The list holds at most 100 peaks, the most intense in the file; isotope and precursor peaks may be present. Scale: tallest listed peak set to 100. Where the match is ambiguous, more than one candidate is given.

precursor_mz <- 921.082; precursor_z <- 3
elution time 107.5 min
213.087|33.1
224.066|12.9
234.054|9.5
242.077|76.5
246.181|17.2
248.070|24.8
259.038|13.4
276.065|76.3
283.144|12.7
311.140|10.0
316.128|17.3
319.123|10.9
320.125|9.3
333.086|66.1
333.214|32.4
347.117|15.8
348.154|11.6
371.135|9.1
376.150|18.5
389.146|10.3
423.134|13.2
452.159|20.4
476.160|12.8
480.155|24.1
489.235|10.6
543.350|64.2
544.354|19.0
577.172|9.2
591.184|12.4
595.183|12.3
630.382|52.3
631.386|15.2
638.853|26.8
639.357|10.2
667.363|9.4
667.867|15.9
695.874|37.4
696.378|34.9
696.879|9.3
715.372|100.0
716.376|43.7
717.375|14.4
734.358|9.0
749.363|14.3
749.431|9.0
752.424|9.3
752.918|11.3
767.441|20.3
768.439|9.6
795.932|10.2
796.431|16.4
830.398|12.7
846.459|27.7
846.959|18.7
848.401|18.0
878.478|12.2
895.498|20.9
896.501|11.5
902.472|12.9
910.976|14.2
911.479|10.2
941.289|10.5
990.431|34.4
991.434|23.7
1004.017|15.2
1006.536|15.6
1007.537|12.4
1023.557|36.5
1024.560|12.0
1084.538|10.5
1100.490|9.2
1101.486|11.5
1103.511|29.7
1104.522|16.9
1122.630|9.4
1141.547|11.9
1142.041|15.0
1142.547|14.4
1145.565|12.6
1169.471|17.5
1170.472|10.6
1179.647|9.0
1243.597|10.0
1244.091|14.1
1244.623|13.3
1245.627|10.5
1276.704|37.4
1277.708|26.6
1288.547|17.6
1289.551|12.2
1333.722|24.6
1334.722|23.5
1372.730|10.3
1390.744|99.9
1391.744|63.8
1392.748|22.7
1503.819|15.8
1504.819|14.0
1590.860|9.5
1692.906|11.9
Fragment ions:
ion	m/z
y2+	246.18
a2+	248.07
b2+	276.07
int. WE	316.13
int. C[Carbamidomethyl]W-CO	319.12
int. GFD	320.13
b3+	333.09
y3+	333.21
int. C[Carbamidomethyl]W	347.12
int. FDC[Carbamidomethyl]	423.13
a4+	452.16
int. C[Carbamidomethyl]WE	476.16
b4+	480.16
y5+	543.35
y5+ M+1	544.35
b5-H2O+	577.17
int. DC[Carbamidomethyl]WE	591.18
b5+	595.18
y6+	630.38
y6+ M+1	631.39
y12++	638.85
y12++ M+1	639.36
y13++	667.36
y14++	695.87
y14++ M+1	696.38
y14++ M+2	696.88
y7-H2O+	749.43
y15++	752.42
y7+	767.44
y7+ M+1	768.44
y16++	795.93
y16++ M+1	796.43
y17++	846.46
y17++ M+1	846.96
y8-NH3+	878.48
y8+	895.50
y8+ M+1	896.50
y18-NH3++	902.47
y18++	910.98
y18++ M+1	911.48
b7+	941.29
y19++	1004.02
y9-NH3+	1006.54
y9-NH3+ M+1	1007.54
y9+	1023.56
y9+ M+1	1024.56
y10+	1122.63
y21++	1141.55
y21++ M+1	1142.04
y21++ M+2	1142.55
y11+	1179.65
y23++	1243.60
y23++ M+1	1244.09
y12+	1276.70
y12+ M+1	1277.71
y13+	1333.72
y13+ M+1	1334.72
y14-H2O+	1372.73
y14+	1390.74
y14+ M+1	1391.74
y14+ M+2	1392.75
y15+	1503.82
y15+ M+1	1504.82
y16+	1590.86
Leading candidate: DC[Carbamidomethyl]GFDC[Carbamidomethyl]WETSIGGPGVQQHSPLSVK
Estimated confidence: very high
PTMs: carbamidomethylation on C2 and carbamidomethylation on C6
Molecular formula: C118H177N33O40S2
Calculated monoisotopic mass: 2760.2272 Da
Share of listed intensity explained: 66%
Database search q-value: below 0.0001
Protein match: Mevalonate kinase (mvk, A0A8C4IFH7)
Position in protein: 360-384
Species: Dicentrarchus labrax
Order taken from the database: D1-C2, P21-L22, V24-K25

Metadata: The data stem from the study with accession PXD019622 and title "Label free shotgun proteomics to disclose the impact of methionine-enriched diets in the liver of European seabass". The sample analysed here came from Dicentrarchus labrax. Experimental condition: material: liver; time: 85 days of feeding. The sample was digested using trypsin. Analysis was carried out on Q Exactive.